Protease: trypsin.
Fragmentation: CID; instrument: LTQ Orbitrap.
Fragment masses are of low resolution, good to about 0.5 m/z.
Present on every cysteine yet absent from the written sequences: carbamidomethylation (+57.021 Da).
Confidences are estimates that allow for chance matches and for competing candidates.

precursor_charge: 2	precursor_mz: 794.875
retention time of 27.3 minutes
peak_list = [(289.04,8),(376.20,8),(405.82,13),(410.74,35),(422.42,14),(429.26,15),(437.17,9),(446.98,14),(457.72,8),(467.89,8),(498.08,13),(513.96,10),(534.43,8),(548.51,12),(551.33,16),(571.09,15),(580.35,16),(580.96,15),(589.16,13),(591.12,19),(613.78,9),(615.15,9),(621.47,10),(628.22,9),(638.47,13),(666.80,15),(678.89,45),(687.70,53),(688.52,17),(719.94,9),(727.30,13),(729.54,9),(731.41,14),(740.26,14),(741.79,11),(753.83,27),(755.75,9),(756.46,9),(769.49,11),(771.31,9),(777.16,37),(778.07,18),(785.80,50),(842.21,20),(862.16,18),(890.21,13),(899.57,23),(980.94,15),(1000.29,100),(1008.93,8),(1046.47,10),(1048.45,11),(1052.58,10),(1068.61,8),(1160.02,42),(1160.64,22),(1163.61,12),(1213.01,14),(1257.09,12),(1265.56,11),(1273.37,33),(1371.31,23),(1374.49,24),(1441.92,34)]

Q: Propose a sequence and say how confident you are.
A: {"TITLCTGDM(+15.99)GFSAAK": "high"}

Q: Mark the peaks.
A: 1000.29 is y10 | 687.70 is y13++ | 785.80 is precursor-H2O++ | 678.89 is y13-H2O++ | 1160.02 is y11 | 1273.37 is y12 | 1374.49 is y13 | 1371.31 is b13 | 842.21 is y8 | 862.16 is b8 | 580.35 is y6 | 571.09 is b5-H2O | 429.26 is b4 | 589.16 is b5 | 727.30 is y7 | 1048.45 is b10-H2O | 289.04 is y3 | 376.20 is y4

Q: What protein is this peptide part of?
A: Serine--tRNA ligase (serS, A0A2T5IIC9), residues 320 to 334.

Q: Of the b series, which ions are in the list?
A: b4, b5, b8 and b13.

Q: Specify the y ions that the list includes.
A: y3, y4, y6, y7, y8, y10, y11, y12 and y13.